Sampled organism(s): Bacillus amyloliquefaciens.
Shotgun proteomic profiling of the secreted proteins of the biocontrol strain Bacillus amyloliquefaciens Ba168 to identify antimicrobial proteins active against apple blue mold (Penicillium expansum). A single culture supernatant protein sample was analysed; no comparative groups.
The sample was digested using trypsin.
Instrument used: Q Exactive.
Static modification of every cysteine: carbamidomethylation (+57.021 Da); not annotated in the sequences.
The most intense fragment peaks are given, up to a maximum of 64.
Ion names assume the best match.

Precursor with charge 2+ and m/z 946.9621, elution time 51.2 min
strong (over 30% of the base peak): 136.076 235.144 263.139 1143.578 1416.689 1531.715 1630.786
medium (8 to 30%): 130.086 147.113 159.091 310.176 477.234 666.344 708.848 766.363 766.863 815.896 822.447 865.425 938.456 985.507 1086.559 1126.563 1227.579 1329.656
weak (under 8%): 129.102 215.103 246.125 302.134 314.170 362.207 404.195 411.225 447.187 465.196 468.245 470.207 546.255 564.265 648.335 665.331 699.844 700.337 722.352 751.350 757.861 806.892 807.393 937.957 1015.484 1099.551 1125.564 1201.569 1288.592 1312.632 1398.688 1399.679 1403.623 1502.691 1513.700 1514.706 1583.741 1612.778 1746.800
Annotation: 235.144 a2+, 263.139 b2+, 1143.578 y10+, 136.076 Imm-Y, 1531.715 y13+, 1630.786 y14+, 1416.689 y12+, 1329.656 y11+, 815.896 y14++, 708.848 y12++, 666.344 y6+, 310.176 y2+, 147.113 y1+, 766.863 y13++ 13C, 1086.559 y9+, 766.363 y13++, 985.507 y8+, 822.447 y7+, 865.425 y15++, 1227.579 b10+, 938.456 precursor-NH3++, 159.091 Imm-W, 477.234 b4+, 130.086 y1-NH3+, 129.102 y1-H2O+, 302.134 internal VDS, 362.207 b3+, 937.957 precursor-H2O++, 1125.564 y10-H2O+, 468.245 y4+, 807.393 y14-H2O++ 13C, 1514.706 y13-H2O+ 13C, 665.331 y11++, 564.265 b5+, 215.103 internal VD, 806.892 y14-H2O++, 1513.700 y13-H2O+, 1583.741 b14+, 1399.679 y12-H2O+ 13C, 1398.688 y12-H2O+, 546.255 b5-H2O+, 1612.778 y14-H2O+, 700.337 y12-NH3++, 648.335 y6-H2O+, 1312.632 y11-NH3+, 1746.800 b15+, 411.225 y3+, 699.844 y12-H2O++, 314.170 internal VVD
Peptide call: YVVDSWGTYRPTGTYK
Certainty: confident
Chemical formula: C88H125N21O26
Theoretical neutral mass: 1891.9105 Da
Error: -0.4 ppm
Share of listed intensity explained: 93%
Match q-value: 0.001
Measured neutral mass: 1891.910 Da